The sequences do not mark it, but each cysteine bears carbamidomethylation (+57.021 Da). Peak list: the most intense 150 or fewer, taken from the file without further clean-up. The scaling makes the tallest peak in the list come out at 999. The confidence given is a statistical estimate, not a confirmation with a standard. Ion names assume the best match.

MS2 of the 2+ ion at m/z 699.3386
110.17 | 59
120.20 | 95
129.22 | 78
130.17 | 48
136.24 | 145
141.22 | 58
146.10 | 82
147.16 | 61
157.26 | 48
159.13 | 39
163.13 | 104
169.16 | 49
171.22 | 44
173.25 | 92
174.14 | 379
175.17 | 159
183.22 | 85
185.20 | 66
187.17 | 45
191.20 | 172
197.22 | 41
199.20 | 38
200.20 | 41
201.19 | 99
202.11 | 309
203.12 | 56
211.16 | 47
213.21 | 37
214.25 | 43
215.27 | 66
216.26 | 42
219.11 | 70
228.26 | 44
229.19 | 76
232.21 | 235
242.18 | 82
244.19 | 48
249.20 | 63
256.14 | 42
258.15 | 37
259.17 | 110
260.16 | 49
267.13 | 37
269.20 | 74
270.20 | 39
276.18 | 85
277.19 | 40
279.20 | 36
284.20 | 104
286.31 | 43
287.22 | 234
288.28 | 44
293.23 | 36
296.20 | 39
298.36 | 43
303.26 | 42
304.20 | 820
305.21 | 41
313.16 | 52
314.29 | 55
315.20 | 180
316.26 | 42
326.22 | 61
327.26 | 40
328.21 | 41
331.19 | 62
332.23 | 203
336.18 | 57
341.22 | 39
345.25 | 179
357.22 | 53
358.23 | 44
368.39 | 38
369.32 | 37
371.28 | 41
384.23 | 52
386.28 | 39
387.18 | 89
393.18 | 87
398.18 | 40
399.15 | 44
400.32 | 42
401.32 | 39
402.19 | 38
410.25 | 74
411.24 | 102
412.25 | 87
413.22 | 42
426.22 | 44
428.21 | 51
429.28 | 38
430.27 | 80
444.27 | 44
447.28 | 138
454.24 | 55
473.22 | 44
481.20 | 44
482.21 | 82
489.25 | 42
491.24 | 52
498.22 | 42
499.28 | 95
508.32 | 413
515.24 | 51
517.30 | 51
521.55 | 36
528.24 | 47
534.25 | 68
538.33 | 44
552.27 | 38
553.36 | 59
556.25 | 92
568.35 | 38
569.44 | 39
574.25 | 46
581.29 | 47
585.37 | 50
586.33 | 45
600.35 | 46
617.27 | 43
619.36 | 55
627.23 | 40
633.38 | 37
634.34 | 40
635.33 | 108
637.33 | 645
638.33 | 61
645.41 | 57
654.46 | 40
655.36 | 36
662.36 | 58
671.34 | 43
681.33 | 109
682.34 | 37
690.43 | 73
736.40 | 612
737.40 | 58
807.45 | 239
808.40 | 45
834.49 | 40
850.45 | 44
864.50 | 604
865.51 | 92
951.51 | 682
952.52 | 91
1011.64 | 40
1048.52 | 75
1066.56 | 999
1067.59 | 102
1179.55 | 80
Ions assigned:
- 175.17: y1
- 232.21: y2
- 345.25: y3
- 508.32: y4
- 637.33: y5
- 736.40: y6
- 807.45: y7
- 864.50: y8
- 951.51: y9
- 1066.56: y10
- 1179.55: y11
- 332.23: b2
- 447.28: b3
- 534.25: b4
- 662.36: b6
- 328.21: y3-NH3
- 619.36: y5-H2O
- 1048.52: y10-H2O
- 315.20: b2-NH3
- 191.20: a1
- 304.20: a2
- 136.24: imm(Y)
- 638.33: y5 isotope
- 737.40: y6 isotope
- 808.40: y7 isotope
- 865.51: y8 isotope
- 952.52: y9 isotope
- 1067.59: y10 isotope
Shortlist:
* W[Dioxidation]LDSGAVEYLGR	90%
Formula: C62H92N16O21
Intensity explained: 49%
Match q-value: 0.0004
Precursor neutral mass: 1396.663 Da

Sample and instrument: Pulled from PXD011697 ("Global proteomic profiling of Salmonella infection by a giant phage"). The sample originates from Salmonella phage SPN3US. Experimental condition: material: cells; medium: M9CA medium with glucose. The protein sample was treated with trypsin for digestion. The mass spectrometer used for acquisition was Orbitrap Fusion Lumos. Expect fragment mass errors of up to 0.5 m/z.